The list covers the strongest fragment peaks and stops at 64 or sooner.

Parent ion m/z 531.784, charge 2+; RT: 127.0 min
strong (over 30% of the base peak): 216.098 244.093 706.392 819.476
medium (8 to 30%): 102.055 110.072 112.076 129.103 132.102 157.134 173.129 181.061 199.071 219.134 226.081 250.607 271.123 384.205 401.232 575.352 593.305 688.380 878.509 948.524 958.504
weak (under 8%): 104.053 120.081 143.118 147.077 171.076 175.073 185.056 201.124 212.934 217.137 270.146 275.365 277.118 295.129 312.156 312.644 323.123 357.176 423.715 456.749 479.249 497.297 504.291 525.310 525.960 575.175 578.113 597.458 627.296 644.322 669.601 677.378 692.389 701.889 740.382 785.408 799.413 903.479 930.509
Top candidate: NEIMRLSSL
Match confidence: 0.90
Also possible: GGELMSRLLS (0.05)
Elemental formula: C44H79N13O15S; Intensity explained: 60%; Bonds covered: 7 of 8; Protein match: Thyroid receptor-interacting protein 11 (TRIP11, Q15643)
What each peak is (best match):
mz,ion
132.102,y1
219.134,y2
575.352,y5
706.392,y6
819.476,y7
948.524,y8
244.093,b2
357.176,b3
644.322,b5
201.124,y2-H2O
688.380,y6-H2O
930.509,y8-H2O
226.081,b2-H2O
627.296,b5-NH3
740.382,b6-NH3
216.098,a2
147.077,int. SS-CO
175.073,int. SS
401.232,int. IMR
102.055,imm E
104.053,imm M

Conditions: In terms of species, the sample is from Homo sapiens. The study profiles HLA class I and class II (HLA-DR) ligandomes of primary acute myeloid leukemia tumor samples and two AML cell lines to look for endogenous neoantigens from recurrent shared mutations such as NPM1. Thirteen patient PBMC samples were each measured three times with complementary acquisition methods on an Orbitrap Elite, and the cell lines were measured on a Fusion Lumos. Sample details: material: peripheral blood mononuclear cells; clinical group: acute myeloid leukemia; extract: HLA-bound peptides (immunoprecipitation). There was no protease digestion in this experiment. For these spectra the fragmentation method was HCD.